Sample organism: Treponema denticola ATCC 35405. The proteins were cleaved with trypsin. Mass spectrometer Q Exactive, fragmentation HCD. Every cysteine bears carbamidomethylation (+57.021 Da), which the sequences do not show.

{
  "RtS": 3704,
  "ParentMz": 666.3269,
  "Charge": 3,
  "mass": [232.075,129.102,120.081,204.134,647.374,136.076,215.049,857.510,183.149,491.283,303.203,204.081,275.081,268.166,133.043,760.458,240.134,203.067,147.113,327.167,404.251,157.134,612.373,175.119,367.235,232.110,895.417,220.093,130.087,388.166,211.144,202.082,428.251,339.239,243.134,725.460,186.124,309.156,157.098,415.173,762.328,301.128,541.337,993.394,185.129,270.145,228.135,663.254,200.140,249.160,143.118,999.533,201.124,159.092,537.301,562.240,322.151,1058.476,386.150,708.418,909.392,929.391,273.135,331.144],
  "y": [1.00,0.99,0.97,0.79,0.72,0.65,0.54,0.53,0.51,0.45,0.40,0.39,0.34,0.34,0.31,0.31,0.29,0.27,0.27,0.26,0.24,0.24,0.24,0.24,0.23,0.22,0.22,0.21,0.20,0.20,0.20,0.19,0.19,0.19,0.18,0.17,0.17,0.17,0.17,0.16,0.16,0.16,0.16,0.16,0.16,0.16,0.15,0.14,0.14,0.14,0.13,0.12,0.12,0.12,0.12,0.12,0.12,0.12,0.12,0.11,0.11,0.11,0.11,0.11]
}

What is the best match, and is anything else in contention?
ACVTM[Oxidation]HYNFPLGVSTVGK 0.99

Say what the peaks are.
F immonium = 120.081; y1-H2O = 129.102; y1-NH3 = 130.087; C(cam) immonium = 133.043; Y immonium = 136.076; y1 = 147.113; internal-GV = 157.098; internal-PL-CO = 183.149; y2-H2O = 186.124; internal-VT = 201.124; a2 = 204.081; y2 = 204.134; internal-PL = 211.144; b2 = 232.075; internal-PLG = 268.166; internal-HY-CO = 273.135; internal-HY = 301.128; y3 = 303.203; b3 = 331.144; internal-PLGV = 367.235; internal-TM[Oxidation]H = 386.150; y4 = 404.251; internal-HYN = 415.173; y5 = 491.283; internal-HYNF = 562.240; y7 = 647.374; y8 = 760.458; y9 = 857.510; b8-CH4SO = 929.391; b8 = 993.394

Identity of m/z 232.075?
m/z 232.075 is b2: the first 2 residues (AC), charge 1+.

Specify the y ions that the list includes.
y1, y2, y3, y4, y5, y7, y8 and y9.

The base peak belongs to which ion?
At m/z 232.075: b2, corresponding to the first 2 residues (AC), charge 1+.

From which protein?
Glycine reductase complex protein GrdD (grdD, Q73R52), residues 96 to 113.